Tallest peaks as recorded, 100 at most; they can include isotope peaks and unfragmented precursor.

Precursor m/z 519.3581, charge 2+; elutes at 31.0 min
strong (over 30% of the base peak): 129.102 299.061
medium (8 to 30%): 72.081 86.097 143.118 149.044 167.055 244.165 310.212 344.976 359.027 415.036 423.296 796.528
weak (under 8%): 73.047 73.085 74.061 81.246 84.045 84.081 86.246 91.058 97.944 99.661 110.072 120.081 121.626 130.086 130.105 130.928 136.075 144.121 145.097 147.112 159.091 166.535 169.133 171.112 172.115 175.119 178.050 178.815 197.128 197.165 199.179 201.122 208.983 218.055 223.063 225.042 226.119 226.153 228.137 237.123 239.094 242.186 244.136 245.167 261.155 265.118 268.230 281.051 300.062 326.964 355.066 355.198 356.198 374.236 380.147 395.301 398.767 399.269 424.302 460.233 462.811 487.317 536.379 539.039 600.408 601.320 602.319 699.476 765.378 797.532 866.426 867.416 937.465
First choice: IKPVLIINK
Confidence: 99%
Other contenders: none in contention
Elemental formula: C50H92N12O11
Theoretical neutral mass: 1036.7009 Da
Matched intensity: 49%
Bonds covered: 8 of 8
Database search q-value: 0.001
Source protein: Elongation factor 2 (ASPBRDRAFT_400991, A0A1L9UWY7)
Protein positions: 140-148
Organism: Aspergillus brasiliensis
Observed mass: 1036.702 Da
Fragment ions: immonium V = 72.081 | immonium V 13C = 73.085 | immonium K-NH3 = 84.081 | immonium L/I = 86.097 | y1-H2O = 129.102 | y1-NH3 = 130.086 | y1-H2O 13C = 130.105 | y1 = 147.112 | b2 = 242.186 | y4²⁺ = 244.165 | y2 = 261.155 | internal-PVL = 310.212 | y3 = 374.236 | y7²⁺ = 398.767 | y7²⁺ 13C = 399.269 | internal-PVLI = 423.296 | internal-PVLI 13C = 424.302 | y8²⁺ = 462.811 | y4 = 487.317 | internal-PVLII = 536.379 | y5 = 600.408 | y6 = 699.476 | y7 = 796.528 | y7 13C = 797.532

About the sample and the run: This one is from Aspergillus brasiliensis CBS 101740. Experimental condition: strain: CBS 101740; material: conidia; treatment: untreated control; dose: 0 J/cm2. Proteolysis was carried out with trypsin. Acquisition instrument: Q Exactive HF.